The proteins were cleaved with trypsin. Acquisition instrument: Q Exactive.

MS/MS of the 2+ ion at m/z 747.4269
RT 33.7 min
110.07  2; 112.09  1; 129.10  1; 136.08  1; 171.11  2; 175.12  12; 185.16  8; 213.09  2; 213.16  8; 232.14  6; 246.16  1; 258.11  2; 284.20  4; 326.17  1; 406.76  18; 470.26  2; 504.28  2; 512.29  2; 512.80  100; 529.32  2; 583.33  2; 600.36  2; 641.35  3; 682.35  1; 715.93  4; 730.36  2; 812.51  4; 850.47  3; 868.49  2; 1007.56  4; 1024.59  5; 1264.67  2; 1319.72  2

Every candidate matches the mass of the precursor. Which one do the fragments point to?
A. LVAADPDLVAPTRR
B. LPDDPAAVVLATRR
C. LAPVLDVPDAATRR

Answer: A
Matching b and y ions: 12 for A, 3 for B and 2 for C.

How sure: 0.99
Peak labels:
512.80: y9^2+
406.76: y7^2+
175.12: y1
185.16: a2
213.16: b2
1024.59: y9
812.51: y7
284.20: b3
1007.56: y9-NH3
641.35: y12^2+
470.26: b5
583.33: y5-NH3
213.09: internal DP
1319.72: b13
258.11: internal AAD
529.32: y4
504.28: y9-NH3^2+
600.36: y5
512.29: y4-NH3
171.11: internal VA
1264.67: y12-NH3
112.09: R-NH3 immonium
326.17: internal PDL